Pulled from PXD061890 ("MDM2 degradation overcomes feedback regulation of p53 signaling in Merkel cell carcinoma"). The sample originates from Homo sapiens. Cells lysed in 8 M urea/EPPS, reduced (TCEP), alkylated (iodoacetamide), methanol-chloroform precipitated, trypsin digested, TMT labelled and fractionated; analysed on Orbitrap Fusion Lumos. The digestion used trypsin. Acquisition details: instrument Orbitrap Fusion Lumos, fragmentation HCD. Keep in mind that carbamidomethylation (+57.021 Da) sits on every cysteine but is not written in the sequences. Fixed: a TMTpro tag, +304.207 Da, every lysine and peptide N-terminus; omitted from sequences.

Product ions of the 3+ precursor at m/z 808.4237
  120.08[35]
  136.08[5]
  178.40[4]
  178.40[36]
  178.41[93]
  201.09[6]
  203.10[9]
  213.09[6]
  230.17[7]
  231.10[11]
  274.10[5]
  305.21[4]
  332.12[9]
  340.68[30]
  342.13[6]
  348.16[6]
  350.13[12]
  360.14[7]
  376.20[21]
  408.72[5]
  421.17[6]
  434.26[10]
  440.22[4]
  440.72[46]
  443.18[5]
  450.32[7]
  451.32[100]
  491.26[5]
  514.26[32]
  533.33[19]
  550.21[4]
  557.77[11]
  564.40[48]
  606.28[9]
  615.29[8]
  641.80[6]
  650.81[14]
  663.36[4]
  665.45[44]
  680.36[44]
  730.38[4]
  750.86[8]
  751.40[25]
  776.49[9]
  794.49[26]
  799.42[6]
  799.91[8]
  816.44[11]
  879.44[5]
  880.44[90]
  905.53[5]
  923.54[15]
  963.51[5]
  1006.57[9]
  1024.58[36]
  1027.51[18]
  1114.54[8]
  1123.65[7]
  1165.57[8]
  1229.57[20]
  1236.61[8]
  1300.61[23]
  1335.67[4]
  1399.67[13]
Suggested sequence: EVM[Oxidation]AEFSDAVTEETLK, probability 99%
Modified residues: oxidation on M3
Explained intensity: 65%
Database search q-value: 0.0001
Neutral mass: 2422.249 Da
Order not shown by the fragments: none
Peak labels:
120.08,immonium F
201.09,internal-AE
203.10,internal-TE-28
213.09,internal-TE-18
231.10,internal-TE
274.10,internal-SDA
305.21,intact tag
332.12,internal-FSD-18
342.13,internal-TEE-18
348.16,internal-AEF
350.13,internal-FSD
360.14,internal-TEE
421.17,internal-FSDA
434.26,b1
451.32,y1
533.33,b2
564.40,y2
665.45,y3
680.36,b3
751.40,b4
776.49,y4-18
794.49,y4
816.44,b5-64
880.44,b5
905.53,y5-18
923.54,y5
963.51,b6-64
1006.57,y6-18
1024.58,y6
1027.51,b6
1114.54,b7
1123.65,y7
1165.57,b8-64
1229.57,b8
1236.61,b9-64
1300.61,b9
1335.67,b10-64
1399.67,b10